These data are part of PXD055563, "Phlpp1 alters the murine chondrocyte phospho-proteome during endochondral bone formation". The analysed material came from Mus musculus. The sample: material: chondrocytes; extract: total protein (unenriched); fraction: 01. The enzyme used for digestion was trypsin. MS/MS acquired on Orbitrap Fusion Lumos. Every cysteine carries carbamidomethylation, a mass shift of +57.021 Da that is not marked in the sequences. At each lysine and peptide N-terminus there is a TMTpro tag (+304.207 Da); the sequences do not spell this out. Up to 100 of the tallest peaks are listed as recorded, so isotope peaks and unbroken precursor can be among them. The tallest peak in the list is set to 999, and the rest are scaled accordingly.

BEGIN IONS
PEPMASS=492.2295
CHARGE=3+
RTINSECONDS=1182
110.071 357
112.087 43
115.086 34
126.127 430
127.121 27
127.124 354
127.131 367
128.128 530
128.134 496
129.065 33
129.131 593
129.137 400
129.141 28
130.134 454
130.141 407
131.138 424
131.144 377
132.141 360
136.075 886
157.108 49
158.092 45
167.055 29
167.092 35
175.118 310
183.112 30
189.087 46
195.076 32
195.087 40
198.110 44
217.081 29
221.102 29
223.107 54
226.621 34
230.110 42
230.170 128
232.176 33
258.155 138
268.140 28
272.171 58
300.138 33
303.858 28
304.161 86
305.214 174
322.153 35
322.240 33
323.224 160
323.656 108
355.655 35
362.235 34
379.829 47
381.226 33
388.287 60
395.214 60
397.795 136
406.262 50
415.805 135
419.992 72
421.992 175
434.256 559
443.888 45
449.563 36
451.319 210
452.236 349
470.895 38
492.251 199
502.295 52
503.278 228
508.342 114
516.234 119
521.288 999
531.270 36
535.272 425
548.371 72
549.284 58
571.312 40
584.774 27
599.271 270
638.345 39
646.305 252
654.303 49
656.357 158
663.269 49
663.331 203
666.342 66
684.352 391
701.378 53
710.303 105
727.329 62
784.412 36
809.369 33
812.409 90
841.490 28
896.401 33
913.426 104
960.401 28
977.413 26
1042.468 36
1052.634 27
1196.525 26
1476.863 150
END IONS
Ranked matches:
1. ESYQM[Oxidation]GHM[Oxidation]R (confidence 0.99)
Modified residues: oxidation on M5 and oxidation on M8 | Molecular formula: C54[13C]7H96N16[15N]2O20S2 | Mass error: +0.1 ppm | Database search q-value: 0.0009 | Source protein: Disintegrin and metalloproteinase domain-containing protein 10 (Adam10, O35598) | Position in protein: 740-748 | Precursor neutral mass: 1473.667 Da
Annotation: {"110.071": "Imm-H", "112.087": "Imm-R-NH3", "126.127": "reporter", "127.121": "reporter", "127.124": "reporter", "127.131": "reporter", "128.128": "reporter", "128.134": "reporter", "129.131": "reporter", "129.137": "reporter", "129.141": "reporter", "130.134": "reporter", "130.141": "reporter", "131.138": "reporter", "131.144": "reporter", "132.141": "reporter", "136.075": "Imm-Y", "157.108": "y1-H2O", "158.092": "y1-NH3", "167.092": "internal GH-CO", "175.118": "y1", "195.087": "internal GH", "198.110": "y3-CH4SO 2+", "230.110": "y3 2+", "258.155": "y2-CH4SO", "305.214": "whole tag", "322.153": "y2", "395.214": "y3-CH4SO", "406.262": "a1", "434.256": "b1", "452.236": "y4-CH4SO", "470.895": "prec-CH4SO 3+", "503.278": "b2-H2O", "516.234": "y4", "521.288": "b2", "599.271": "y5-CH4SO", "656.357": "a3", "663.269": "y5", "666.342": "b3-H2O", "684.352": "b3", "727.329": "y6-CH4SO", "784.412": "a4", "812.409": "b4"}